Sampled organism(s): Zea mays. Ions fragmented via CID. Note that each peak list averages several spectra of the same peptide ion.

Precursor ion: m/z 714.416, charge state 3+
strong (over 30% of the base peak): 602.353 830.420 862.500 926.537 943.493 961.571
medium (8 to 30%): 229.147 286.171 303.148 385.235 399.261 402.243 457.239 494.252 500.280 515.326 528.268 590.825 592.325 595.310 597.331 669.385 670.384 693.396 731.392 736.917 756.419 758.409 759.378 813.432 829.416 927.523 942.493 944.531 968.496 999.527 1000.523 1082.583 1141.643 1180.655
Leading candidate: ISALVGQSPDLVVFLSLVQR (90%)
Order not shown by the fragments: I1-L4, V5-Q7, P9-D10, L11-V12, F14-L15, V18-R20
Peak identities: 385.235 b4, 402.243 y3, 515.326 y4, 602.353 y5, 669.385 b7, 693.396 y12 2+, 736.917 y13 2+, 756.419 b8, 862.500 y7, 926.537 y17-H2O 2+, 944.531 y8-NH3, 961.571 y8, 968.496 b10, 1180.655 b12